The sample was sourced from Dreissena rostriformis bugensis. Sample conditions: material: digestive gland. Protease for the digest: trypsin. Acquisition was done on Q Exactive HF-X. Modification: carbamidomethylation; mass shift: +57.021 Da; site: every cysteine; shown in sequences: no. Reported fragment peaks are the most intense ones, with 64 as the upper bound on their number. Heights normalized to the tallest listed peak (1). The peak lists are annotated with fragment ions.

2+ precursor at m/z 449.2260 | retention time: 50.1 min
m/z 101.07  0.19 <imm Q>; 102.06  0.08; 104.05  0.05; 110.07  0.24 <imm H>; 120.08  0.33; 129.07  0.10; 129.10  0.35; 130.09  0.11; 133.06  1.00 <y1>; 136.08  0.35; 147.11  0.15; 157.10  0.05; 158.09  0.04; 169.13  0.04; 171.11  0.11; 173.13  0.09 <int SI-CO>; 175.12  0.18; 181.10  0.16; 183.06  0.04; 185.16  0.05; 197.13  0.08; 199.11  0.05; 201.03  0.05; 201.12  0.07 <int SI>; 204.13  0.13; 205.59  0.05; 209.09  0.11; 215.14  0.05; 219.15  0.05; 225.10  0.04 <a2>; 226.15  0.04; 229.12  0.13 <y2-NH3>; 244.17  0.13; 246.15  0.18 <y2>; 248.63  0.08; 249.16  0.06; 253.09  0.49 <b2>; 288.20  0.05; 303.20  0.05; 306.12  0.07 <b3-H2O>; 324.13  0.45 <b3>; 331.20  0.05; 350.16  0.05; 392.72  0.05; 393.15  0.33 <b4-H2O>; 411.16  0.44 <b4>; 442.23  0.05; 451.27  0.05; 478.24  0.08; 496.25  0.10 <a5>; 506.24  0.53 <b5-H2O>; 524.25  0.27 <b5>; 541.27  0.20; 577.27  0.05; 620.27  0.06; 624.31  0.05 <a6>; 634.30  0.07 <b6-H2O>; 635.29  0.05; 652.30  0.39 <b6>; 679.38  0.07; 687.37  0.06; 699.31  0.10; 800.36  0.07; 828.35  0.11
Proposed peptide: DHASIQIN (confidence 0.99)
Calculated monoisotopic mass: 896.4352 Da; Cleavages seen: 6 of 7; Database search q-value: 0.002; Observed mass: 896.437 Da